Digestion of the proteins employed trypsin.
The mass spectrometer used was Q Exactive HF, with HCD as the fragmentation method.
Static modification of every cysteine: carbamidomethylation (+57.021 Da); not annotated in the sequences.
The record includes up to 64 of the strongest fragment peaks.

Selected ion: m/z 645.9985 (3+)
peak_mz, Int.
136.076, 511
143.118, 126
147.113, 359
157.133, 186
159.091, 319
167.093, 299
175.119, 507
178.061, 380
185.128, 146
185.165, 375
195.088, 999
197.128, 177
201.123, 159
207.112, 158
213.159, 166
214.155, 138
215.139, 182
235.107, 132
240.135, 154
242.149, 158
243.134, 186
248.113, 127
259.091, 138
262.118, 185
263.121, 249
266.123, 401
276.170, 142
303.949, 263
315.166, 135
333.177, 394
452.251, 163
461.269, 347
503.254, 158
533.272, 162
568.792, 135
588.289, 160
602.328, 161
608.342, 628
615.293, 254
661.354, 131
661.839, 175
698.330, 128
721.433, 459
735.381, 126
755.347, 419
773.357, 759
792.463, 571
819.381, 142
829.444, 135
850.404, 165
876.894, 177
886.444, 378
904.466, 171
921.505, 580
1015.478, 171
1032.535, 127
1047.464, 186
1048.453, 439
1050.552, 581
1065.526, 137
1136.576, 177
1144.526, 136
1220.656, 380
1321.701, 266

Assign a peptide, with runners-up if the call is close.
GHAYSVTGLEEALFKGEK [confident]

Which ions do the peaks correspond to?
136.076 imm(Y)
147.113 y1+
157.133 int AL-CO
167.093 y3++
185.128 int AL
195.088 b2+
201.123 int VT
207.112 int AY-CO
215.139 int LE-CO
235.107 int AY
243.134 int LE
248.113 b3-H2O+
259.091 int EE
266.123 b3+
276.170 int FK
315.166 y3-H2O+
333.177 y3+
452.251 y8-H2O++
461.269 y4+
608.342 y5+
615.293 b6+
661.354 y12++
698.330 b7-H2O+
721.433 y6+
755.347 b8-H2O+
773.357 b8+
792.463 y7+
886.444 b9+
921.505 y8+
1015.478 b10+
1032.535 y9-H2O+
1050.552 y9+
1144.526 b11+
1220.656 y11+
1321.701 y12+